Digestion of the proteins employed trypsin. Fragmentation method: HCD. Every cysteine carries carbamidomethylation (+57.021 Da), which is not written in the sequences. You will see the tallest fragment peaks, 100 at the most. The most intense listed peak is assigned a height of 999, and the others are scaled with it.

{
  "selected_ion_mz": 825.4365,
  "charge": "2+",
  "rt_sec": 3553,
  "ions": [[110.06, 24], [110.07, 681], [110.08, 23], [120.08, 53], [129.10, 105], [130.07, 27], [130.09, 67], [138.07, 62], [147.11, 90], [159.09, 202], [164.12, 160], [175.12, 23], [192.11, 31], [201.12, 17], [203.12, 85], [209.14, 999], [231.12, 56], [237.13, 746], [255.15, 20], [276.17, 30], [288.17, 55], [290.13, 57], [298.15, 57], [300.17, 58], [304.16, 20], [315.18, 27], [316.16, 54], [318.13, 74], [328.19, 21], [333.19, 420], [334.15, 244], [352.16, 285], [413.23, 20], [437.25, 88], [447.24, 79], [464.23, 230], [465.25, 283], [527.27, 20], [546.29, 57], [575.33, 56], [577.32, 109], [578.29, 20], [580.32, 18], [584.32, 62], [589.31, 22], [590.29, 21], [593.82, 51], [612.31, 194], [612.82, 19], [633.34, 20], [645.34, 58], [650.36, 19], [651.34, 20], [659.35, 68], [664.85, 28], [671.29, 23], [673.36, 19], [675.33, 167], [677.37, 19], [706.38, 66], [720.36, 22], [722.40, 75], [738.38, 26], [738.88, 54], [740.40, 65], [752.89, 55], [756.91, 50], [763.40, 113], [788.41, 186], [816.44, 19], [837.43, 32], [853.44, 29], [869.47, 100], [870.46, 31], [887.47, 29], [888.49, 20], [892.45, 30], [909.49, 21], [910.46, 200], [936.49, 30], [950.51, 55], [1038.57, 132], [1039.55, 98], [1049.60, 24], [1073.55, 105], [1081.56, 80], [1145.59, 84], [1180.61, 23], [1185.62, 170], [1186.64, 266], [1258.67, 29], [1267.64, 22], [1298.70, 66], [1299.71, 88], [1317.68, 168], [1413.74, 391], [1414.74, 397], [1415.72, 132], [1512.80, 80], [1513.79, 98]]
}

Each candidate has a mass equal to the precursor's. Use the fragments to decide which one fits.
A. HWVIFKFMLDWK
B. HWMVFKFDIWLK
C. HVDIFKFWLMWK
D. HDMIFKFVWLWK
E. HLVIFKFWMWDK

Final answer: C, HVDIFKFWLMWK.

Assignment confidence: 0.99
Assigned peaks: 209.14: a2, 237.13: b2, 110.07: imm H, 333.19: y2, 1414.74: y10 13C, 1413.74: y10, 352.16: b3, 465.25: b4, 1186.64: b9, 334.15: b3-H2O, 464.23: y3, 159.09: imm W, 910.46: y6, 612.31: b5, 1185.62: y8, 1317.68: b10, 1038.57: y7, 763.40: y5, 577.32: y4, 129.10: y1-H2O, 1073.55: b8, 869.47: b7-H2O, 1513.79: y11 13C, 147.11: y1, 437.25: a4, 1512.80: y11, 447.24: b4-H2O, 722.40: b6-H2O, 318.13: int MW, 659.35: b10²⁺, 130.09: y1-NH3, 1298.70: y9, 740.40: b6, 584.32: a5, 300.17: int WL, 290.13: int MW-CO, 575.33: int KFWL, 316.16: y2-NH3, 120.08: imm F, 593.82: b9²⁺, 756.91: y11²⁺, 870.46: b7-NH3, 276.17: int FK, 887.47: b7, 315.18: y2-H2O, 328.19: int VDI, 816.44: precursor-H2O²⁺